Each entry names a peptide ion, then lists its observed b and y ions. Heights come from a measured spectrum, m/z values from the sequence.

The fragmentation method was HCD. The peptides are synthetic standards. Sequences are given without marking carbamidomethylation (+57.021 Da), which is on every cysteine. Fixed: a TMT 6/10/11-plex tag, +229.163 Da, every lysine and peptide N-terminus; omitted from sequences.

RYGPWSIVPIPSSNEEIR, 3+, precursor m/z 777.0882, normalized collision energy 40
175.12  23 = y1+, 193.64  1 = b1++, 288.20  26 = y2+, 303.68  2 = b3++, 352.21  4 = b4++, 386.27  5 = b1+, 417.25  8 = y3+, 445.25  14 = b5++, 466.23  7 = y8++, 488.76  97 = b6++,
545.31  54 = b7++, 549.33  2 = b2+, 594.84  27 = b8++, 606.36  2 = b3+, 660.33  4 = y5+, 699.91  2 = b10++, 703.41  2 = b4+, 747.36  13 = y6+, 834.40  23 = y7+, 889.49  6 = b5+,
931.45  100 = y8+, 976.52  36 = b6+, 1044.53  11 = y9+, 1089.60  20 = b7+, 1141.58  91 = y10+, 1188.67  12 = b8+, 1240.65  7 = y11+, 1398.81  2 = b10+

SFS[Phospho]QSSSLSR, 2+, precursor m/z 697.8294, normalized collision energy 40
175.12  100 = y1+, 262.15  10 = y2+, 317.20  37 = b1+, 375.24  6 = y3+, 462.27  7 = y4+, 464.27  20 = b2+, 549.30  13 = y5+, 636.33  14 = y6+, 764.39  10 = y7+

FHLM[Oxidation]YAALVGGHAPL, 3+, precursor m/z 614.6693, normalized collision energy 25
132.10  5 = y1+, 229.15  100 = y2+, 300.19  10 = y3+, 314.19  11 = b3++, 387.71  71 = b4++, 437.25  4 = y4+, 469.24  48 = b5++, 494.27  3 = y5+, 504.76  77 = b6++, 514.30  16 = b2+,
540.28  97 = b7++, 551.29  23 = y6+, 596.82  41 = b8++, 627.38  11 = b3+, 646.36  11 = b9++, 650.36  21 = y7+, 674.87  8 = b10++, 703.38  13 = b11++, 763.45  16 = y8+, 771.91  27 = b12++,
807.43  46 = b13++, 834.48  20 = y9+, 905.52  6 = y10+, 1068.58  4 = y11+

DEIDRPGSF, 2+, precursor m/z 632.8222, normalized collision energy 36
166.09  13 = y1+, 253.12  18 = y2+, 310.14  4 = y3+, 345.20  38 = b1+, 407.19  42 = y4+, 429.73  51 = b5++, 474.24  51 = b2+, 506.77  7 = b7++, 550.28  18 = b8++, 563.29  80 = y5+,
587.32  38 = b3+, 678.32  7 = y6+, 702.35  100 = b4+, 791.40  24 = y7+, 858.45  7 = b5+, 920.45  60 = y8+

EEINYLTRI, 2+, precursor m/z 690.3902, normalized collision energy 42
132.10  1 = y1+, 288.20  8 = y2+, 359.21  32 = b1+, 389.25  12 = y3+, 488.26  60 = b2+, 502.33  5 = y4+, 601.34  32 = b3+, 624.84  10 = b8++, 665.40  6 = y5+, 715.38  100 = b4+,
779.44  20 = y6+, 878.45  45 = b5+, 892.53  11 = y7+, 991.53  9 = b6+, 1021.57  11 = y8+, 1092.58  9 = b7+

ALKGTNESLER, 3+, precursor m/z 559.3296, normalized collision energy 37
175.12  74 = y1+, 301.21  20 = b1+, 304.16  5 = y2+, 386.28  13 = b3++, 414.29  13 = b2+, 414.79  7 = b4++, 417.25  4 = y3+, 465.31  11 = b5++, 504.28  30 = y4+, 522.33  34 = b6++,
586.86  70 = b7++, 630.37  100 = b8++, 631.85  20 = y9++, 633.32  5 = y5+, 686.91  33 = b9++, 688.39  30 = y10++, 747.36  10 = y6+, 751.43  63 = b10++, 848.41  6 = y7+, 905.43  24 = y8+,
1172.70  2 = b7+, 1262.69  2 = y9+

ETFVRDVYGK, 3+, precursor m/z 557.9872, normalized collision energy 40
359.21  32 = b1+, 376.28  22 = y1+, 431.75  22 = b5++, 433.30  100 = y2+, 460.26  32 = b2+, 489.27  59 = b6++, 538.80  6 = b7++, 596.36  86 = y3+, 606.85  13 = y8++, 607.33  75 = b3+,
657.37  32 = y9++, 695.43  39 = y4+, 706.40  32 = b4+, 810.46  38 = y5+

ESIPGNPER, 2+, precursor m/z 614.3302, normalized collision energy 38
175.12  100 = y1+, 304.16  1 = y2+, 359.21  37 = b1+, 391.71  2 = y7++, 401.21  16 = y3+, 446.24  55 = b2+, 515.26  2 = y4+, 559.33  69 = b3+, 572.28  3 = y5+, 656.38  1 = b4+,
669.33  40 = y6+, 713.40  11 = b5+, 782.42  8 = y7+, 827.45  26 = b6+, 869.45  18 = y8+, 1053.54  7 = b8+